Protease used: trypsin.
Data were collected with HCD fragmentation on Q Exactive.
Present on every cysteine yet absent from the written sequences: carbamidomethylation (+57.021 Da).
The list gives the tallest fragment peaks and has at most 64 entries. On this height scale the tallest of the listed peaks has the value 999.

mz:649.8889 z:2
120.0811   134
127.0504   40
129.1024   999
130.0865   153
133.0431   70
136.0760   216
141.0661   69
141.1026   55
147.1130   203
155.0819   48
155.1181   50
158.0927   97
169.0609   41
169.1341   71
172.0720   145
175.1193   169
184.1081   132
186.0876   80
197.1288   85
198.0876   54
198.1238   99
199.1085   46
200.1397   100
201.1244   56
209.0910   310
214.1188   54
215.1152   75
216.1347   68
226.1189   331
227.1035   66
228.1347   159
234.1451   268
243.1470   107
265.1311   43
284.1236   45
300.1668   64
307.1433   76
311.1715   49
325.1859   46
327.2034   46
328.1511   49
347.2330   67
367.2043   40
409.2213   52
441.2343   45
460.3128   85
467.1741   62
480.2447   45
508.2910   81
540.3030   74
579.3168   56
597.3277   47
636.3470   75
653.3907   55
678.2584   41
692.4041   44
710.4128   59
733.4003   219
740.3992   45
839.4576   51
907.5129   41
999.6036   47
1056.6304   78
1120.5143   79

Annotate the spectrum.
147.1130 (y1 +K) | 234.1451 (y2 +S) | 347.2330 (y3 +I) | 460.3128 (y4 +L) | 999.6036 (y9) | 1056.6304 (y10 +G) | 243.1470 (b2 +NK) | 300.1668 (b3 +G) | 740.3992 (b7) | 839.4576 (b8 +V) | 129.1024 (y1-H2O) | 130.0865 (y1-NH3) | 216.1347 (y2-H2O) | 226.1189 (b2-NH3) | 284.1236 (int GPE) | 328.1511 (int PET) | 441.2343 (int PETL) | 540.3030 (int PETLV) | 653.3907 (int PETLVL)

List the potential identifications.
NKGPETLVLISK
Probability correct: 0.99

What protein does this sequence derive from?
Threonine synthase, putative (TDE_2676, Q73J99), residues 373 to 384.

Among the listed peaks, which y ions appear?
y1, y2, y3, y4, y9 and y10.

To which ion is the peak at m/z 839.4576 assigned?
The peak at m/z 839.4576 is b8: the first 8 residues (NKGPETLV), charge 1+.